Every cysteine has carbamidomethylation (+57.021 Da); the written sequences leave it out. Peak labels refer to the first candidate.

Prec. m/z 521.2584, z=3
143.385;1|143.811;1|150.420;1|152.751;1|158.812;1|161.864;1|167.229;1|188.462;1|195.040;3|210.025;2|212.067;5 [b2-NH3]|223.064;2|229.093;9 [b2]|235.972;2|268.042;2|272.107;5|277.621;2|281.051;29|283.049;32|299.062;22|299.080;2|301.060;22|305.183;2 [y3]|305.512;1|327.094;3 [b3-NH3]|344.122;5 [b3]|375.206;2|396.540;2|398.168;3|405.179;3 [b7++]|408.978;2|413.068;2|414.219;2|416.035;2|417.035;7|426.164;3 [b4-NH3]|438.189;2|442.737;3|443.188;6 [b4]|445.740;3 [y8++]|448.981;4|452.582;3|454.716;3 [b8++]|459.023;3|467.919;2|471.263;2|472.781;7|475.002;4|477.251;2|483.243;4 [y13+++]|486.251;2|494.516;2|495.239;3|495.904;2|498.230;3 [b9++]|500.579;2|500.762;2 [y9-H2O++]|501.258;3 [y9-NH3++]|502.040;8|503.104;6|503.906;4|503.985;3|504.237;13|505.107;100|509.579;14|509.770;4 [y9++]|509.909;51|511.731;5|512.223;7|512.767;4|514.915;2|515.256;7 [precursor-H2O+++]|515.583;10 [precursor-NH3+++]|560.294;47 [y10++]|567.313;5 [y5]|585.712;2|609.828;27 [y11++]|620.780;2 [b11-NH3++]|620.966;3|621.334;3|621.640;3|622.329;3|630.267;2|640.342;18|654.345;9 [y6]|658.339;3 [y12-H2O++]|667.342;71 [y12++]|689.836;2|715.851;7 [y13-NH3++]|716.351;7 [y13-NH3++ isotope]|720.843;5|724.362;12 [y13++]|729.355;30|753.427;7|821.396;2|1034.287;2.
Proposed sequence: NNDVTQHVSYVASK
Confidence: near certain
Runners-up: none in contention
Modifications: none
Mass error: +0.1 ppm
Bond coverage: 10 of 13
Protein: Cytidylate kinase (cmk, P63805)
Residues whose order the peaks leave open: Y10-V11, A12-K14

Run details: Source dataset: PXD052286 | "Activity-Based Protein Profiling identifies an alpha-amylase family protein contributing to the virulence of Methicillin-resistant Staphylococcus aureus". The sample was obtained from Staphylococcus aureus. Recorded for this sample: strain: USA300 JE2; material: cells; medium: tryptic soy agar with 100 mM MgCl2; time: 24 h growth; extract: streptavidin enrichment of probe-labelled proteins. The peptides come from proteins digested with trypsin. The mass spectrometer used was LTQ Orbitrap, with CID as the fragmentation method.